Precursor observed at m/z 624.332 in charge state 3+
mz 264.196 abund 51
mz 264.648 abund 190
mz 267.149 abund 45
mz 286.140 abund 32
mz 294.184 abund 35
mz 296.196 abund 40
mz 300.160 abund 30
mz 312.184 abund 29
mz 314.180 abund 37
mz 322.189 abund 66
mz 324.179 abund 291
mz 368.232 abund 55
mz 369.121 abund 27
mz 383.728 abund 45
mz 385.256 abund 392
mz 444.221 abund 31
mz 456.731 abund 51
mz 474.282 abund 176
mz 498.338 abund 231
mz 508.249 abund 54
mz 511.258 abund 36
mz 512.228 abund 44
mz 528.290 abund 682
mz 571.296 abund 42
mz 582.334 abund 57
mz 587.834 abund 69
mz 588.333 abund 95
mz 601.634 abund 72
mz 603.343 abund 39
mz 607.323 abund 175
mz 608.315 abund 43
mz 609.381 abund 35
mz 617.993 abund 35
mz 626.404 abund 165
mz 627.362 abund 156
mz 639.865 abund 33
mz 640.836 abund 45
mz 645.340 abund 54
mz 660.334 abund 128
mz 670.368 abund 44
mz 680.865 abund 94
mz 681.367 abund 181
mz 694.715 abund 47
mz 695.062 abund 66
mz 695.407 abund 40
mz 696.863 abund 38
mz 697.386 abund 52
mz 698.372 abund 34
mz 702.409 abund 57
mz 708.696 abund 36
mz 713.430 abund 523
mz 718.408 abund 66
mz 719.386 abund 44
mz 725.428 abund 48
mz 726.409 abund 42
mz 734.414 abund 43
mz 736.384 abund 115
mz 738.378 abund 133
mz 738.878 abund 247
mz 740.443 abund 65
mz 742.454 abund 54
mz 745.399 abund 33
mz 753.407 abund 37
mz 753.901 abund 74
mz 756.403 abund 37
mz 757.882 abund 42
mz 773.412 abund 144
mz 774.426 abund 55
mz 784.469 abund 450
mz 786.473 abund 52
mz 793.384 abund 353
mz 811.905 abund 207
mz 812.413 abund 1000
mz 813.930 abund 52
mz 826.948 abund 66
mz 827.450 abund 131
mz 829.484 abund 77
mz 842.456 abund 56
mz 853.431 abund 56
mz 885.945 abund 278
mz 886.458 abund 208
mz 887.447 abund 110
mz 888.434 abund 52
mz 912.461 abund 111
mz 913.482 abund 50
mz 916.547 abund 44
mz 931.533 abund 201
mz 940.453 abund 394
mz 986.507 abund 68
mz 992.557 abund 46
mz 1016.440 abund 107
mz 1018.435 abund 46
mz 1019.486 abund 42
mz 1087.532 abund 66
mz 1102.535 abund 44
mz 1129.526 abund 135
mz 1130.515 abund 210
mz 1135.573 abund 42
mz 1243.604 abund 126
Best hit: AHIEGVEGFFASQLPLR (very high, 99%)
Modified residues: none | Formula: C86H131N23O24 | Theoretical neutral mass: 1869.9737 Da | Explained intensity: 30% | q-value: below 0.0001 | Protein match: Non-ribosomal peptide synthetase (MXAN_2796, Q1D8L0) | Taxon: Myxococcus xanthus
Peak identities:
mz,ion
286.140,internal EGV
322.189,b3+
368.232,y3-NH3+
383.728,y7-H2O++
385.256,y3+
498.338,y4+
508.249,b5+
607.323,b6+
609.381,y5-NH3+
626.404,y5+
695.407,y6-H2O+
713.430,y6+
784.469,y7+
793.384,b8+
912.461,a9+
931.533,y8+
940.453,b9+
1087.532,b10+

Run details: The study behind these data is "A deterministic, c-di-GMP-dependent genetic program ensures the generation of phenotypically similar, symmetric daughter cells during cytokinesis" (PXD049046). The material is from Myxococcus xanthus. Sample details: material: cells; treatment: biotin 100 µM and cephalexin 35 µg/ml; time: 4 h; medium: 1% CTT liquid medium; extract: streptavidin enrichment of biotinylated proteins, on-bead tryptic digest. For digestion, trypsin was used. The peptide ions were fragmented by HCD; the mass spectrometer was Orbitrap Exploris 480.